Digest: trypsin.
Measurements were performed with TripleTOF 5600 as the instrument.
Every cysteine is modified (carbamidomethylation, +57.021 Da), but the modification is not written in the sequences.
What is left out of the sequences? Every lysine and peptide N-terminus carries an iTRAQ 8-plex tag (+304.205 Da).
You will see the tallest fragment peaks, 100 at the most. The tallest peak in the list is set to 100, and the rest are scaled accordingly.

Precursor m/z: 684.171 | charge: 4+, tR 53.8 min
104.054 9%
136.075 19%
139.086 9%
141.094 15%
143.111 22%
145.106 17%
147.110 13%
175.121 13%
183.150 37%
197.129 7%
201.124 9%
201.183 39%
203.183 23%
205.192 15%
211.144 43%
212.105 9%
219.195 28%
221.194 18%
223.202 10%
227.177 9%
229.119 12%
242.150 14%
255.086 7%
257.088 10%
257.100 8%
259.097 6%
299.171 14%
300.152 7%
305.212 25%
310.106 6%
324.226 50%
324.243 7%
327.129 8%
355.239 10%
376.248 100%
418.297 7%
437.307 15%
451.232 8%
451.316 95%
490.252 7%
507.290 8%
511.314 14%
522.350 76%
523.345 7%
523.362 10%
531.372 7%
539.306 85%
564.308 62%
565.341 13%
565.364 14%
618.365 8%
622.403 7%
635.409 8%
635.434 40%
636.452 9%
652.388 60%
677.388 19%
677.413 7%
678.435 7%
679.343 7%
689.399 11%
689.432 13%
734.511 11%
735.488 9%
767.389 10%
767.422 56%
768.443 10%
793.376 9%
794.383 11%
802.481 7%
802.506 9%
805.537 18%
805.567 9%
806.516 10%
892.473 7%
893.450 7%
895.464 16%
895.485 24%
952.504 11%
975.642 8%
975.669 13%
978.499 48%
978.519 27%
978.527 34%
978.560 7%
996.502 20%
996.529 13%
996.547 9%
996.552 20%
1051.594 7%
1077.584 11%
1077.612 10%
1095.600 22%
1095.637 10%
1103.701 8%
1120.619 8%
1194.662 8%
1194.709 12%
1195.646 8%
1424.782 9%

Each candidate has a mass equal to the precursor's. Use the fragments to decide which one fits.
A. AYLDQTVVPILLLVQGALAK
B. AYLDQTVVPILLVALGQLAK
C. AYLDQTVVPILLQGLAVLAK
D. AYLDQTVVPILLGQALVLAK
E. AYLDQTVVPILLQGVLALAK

Choice C, AYLDQTVVPILLQGLAVLAK.

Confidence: confident
Assigned peaks: imm. Y at 136.08, int GLA at 242.15, int LQG at 299.17, intact tag at 305.21, int PIL at 324.23, b1 at 376.25, int PILL at 437.31, y1 at 451.32, a2 at 511.31, y2 at 522.35, b2 at 539.31, int PILLQ at 565.36, y3 at 635.43, b3 at 652.39, y4 at 734.51, b4 at 767.42, y5 at 805.54, b5 at 895.49, y7 at 975.64, b6-H2O at 978.52, b6 at 996.53, b7-H2O at 1077.58, b7 at 1095.60, y8 at 1103.70, b8 at 1194.66